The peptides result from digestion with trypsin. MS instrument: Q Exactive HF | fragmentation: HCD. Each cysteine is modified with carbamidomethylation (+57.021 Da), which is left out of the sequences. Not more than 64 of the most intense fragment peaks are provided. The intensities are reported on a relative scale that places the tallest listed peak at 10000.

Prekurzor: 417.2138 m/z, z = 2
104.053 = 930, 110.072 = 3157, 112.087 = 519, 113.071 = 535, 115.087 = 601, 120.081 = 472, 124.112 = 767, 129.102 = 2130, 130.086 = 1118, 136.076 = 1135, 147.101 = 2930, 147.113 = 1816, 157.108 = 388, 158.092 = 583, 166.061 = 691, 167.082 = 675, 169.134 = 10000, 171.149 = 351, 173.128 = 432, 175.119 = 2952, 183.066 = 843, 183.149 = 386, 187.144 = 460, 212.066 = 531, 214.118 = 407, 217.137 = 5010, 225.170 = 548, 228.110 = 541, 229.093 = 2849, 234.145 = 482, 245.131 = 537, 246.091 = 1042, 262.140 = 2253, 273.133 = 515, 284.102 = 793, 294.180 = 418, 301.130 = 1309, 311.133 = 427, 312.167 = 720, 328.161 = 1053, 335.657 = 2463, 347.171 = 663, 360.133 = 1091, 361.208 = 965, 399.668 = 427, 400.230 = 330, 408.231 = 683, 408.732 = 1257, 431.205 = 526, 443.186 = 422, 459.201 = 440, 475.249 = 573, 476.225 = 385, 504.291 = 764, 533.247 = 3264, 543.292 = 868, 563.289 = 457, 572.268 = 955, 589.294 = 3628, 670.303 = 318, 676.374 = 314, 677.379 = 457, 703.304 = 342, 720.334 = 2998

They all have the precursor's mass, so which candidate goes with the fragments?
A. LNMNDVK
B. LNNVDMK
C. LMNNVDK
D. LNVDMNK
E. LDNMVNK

The peptide is LMNNVDK (C). b and y ions with a match: 4 for A, 2 for B, 7 for C, 2 for D and 2 for E.

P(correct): 99%
Identified fragments: 147.113 (y1), 262.140 (y2), 361.208 (y3), 475.249 (y4), 589.294 (y5), 720.334 (y6), 245.131 (b2), 129.102 (y1-18), 130.086 (y1-17), 572.268 (y5-17), 703.304 (y6-17), 217.137 (a2), 328.161 (int(NNV)), 360.133 (int(MNN)), 443.186 (int(NNVD)), 459.201 (int(MNNV)), 104.053 (immonium M)